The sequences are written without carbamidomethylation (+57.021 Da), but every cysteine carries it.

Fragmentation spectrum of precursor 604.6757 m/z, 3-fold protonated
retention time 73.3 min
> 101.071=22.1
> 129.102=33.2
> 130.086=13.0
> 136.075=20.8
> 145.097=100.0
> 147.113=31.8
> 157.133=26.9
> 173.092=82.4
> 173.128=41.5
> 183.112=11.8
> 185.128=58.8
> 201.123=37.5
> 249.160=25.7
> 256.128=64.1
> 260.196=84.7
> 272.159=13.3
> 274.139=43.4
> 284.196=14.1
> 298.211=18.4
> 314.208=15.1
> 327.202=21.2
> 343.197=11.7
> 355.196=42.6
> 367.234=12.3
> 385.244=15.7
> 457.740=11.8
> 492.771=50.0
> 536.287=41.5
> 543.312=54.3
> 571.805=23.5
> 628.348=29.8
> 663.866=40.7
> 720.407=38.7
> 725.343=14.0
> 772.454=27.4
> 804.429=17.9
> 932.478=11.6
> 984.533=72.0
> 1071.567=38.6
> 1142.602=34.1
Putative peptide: TATVLALASPDTKPADLK
Est. probability: 99%
Next best: none found
PTMs: none; Monoisotopic mass: 1811.0040 Da; Cleavages seen: 12 of 17; From protein: GTP cyclohydrolase II domain-containing protein (AXG93_2402s1330, A0A176VTD7); Taxon: Marchantia polymorpha; Neutral mass: 1811.005 Da
Annotated peaks: 147.113 y1, 260.196 y2, 543.312 y5, 272.159 y5^2, 772.454 y7, 984.533 y9, 492.771 y9^2, 1071.567 y10, 536.287 y10^2, 1142.602 y11, 571.805 y11^2, 628.348 y12^2, 663.866 y13^2, 720.407 y14^2, 173.092 b2, 274.139 b3, 129.102 y1-H2O, 130.086 y1-NH3, 327.202 y6-H2O^2, 256.128 b3-H2O, 355.196 b4-H2O, 145.097 a2, 157.133 internal LA-CO, 173.128 internal TV-CO, 183.112 internal TV-H2O, 185.128 internal LA, 201.123 internal TV, 284.196 internal VLA, 298.211 internal LAL, 314.208 internal TVL, 343.197 internal ALAS, 385.244 internal ATVL

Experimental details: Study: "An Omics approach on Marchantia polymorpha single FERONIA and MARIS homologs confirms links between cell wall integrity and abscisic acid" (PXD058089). The sample was taken from Marchantia polymorpha. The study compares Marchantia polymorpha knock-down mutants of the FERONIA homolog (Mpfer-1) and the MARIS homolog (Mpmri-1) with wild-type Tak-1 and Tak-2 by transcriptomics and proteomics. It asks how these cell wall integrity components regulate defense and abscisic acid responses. Sample details: run type: fraction series; material: thallus with rhizoids; pooled conditions: Tak-1, Tak-2, Mpfer-1, Mpmri-1; extract: strong cation exchange fractionation; fraction: SCX fraction 6. Protease: trypsin. Spectra from Q Exactive Plus, fragmentation method HCD.